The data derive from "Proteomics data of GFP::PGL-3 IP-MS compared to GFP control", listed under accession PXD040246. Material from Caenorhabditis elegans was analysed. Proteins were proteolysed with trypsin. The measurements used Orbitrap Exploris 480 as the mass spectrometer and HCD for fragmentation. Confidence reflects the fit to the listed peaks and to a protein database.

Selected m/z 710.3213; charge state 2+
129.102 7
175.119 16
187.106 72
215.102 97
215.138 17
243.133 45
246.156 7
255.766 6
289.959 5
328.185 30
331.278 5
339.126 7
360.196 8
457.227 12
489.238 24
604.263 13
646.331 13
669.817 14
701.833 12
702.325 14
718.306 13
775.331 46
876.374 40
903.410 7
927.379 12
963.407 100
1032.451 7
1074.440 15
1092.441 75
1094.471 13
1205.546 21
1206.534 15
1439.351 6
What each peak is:
175.119	y1 +R
246.156	y2 +A
360.196	y3 +N
489.238	y4 +E
604.263	y5 +D
718.306	y6 +N
775.331	y7 +G
876.374	y8 +T
963.407	y9 +S
1092.441	y10 +E
1205.546	y11 +I
215.102	b2 +DV
328.185	b3 +I
457.227	b4 +E
702.325	b7 +STG
1074.440	y10-H2O
187.106	a2
215.138	internal IE-CO
243.133	internal IE
Call: DVIESTGNDENAR
Probability: 99%
Not ruled out: -
Modifications: none | Formula: C55H90N18O26 | Calculated mass: 1418.6274 Da | Mass error: +0.5 ppm | Matched intensity: 84% | Cleavages seen: 11 of 12 | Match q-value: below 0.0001 | Protein: Gamma tubulin complex component protein N-terminal domain-containing protein (gip-1, Q8ITY3) | Taxon: Caenorhabditis elegans